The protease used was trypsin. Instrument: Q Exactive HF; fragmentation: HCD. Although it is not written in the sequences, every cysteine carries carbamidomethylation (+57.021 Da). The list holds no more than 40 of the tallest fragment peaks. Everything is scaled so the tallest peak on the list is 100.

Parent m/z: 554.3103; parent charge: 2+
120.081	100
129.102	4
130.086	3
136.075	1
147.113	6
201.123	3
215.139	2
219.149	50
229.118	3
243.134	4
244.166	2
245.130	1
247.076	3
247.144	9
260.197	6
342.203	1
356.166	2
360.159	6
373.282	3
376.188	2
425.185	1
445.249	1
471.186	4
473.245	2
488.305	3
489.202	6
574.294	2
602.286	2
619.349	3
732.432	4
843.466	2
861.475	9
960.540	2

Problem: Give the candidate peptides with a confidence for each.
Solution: FVELMDILK
Certainty: very strong, 99%

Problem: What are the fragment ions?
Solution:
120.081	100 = Imm-F
129.102	4 = y1-H2O
130.086	3 = y1-NH3
136.075	1 = ?
147.113	6 = y1
201.123	3 = int(VE-CO)
215.139	2 = int(EL-CO)
219.149	50 = a2
229.118	3 = int(VE)
243.134	4 = int(EL)
244.166	2 = ?
245.130	1 = int(LM)
247.076	3 = int(MD)
247.144	9 = b2
260.197	6 = y2
342.203	1 = int(VEL)
356.166	2 = ?
360.159	6 = int(LMD)
373.282	3 = y3
376.188	2 = b3
425.185	1 = ?
445.249	1 = ?
471.186	4 = ?
473.245	2 = int(VELM)
488.305	3 = y4
489.202	6 = int(ELMD)
574.294	2 = ?
602.286	2 = ?
619.349	3 = y5
732.432	4 = y6
843.466	2 = y7-H2O
861.475	9 = y7
960.540	2 = y8

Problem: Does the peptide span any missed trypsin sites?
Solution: None present.

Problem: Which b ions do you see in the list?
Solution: b2 and b3.

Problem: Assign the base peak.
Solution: m/z 120.081 is Imm-F: the immonium ion of phenylalanine.